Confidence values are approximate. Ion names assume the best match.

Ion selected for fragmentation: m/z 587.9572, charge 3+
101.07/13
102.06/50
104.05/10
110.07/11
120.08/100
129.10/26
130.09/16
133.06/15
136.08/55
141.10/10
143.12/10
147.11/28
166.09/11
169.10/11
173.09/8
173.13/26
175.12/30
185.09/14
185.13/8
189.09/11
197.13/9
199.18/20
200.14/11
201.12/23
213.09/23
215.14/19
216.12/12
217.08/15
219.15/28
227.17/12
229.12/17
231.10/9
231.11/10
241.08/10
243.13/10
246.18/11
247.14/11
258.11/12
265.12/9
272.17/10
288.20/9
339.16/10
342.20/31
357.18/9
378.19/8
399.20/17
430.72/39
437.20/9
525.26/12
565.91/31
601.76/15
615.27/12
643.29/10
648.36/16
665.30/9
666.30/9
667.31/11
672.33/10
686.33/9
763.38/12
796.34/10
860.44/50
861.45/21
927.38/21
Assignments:
101.07	a1
102.06	E immonium
120.08	F immonium
129.10	y1-H2O
130.09	y1-NH3
147.11	y1
241.08	b2-NH3
246.18	y2
258.11	b2
339.16	b3-H2O
357.18	b3
430.72	y8²⁺
437.20	b4-NH3
525.26	b5
648.36	y6
672.33	b6
763.38	y7
860.44	y8
Match: QEVPAFTEPDTTAEVK
Confidence in the match: very high
Alternative assignments: -
Mods: none; Chemical formula: C77H120N18O29; Monoisotopic mass: 1760.8469 Da; Intensity explained: 38%; From protein: Activating signal cointegrator 1 (TRIP4, Q15650); Position in protein: 113-128; Organism: Homo sapiens; Measured neutral mass: 1760.850 Da

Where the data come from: The biological material was derived from Homo sapiens. Sample conditions: material: colorectal tissue, microdissected cells (FFPE); clinical group: normal mucosa. Digestion enzyme: trypsin. Tandem mass spectra were obtained by HCD.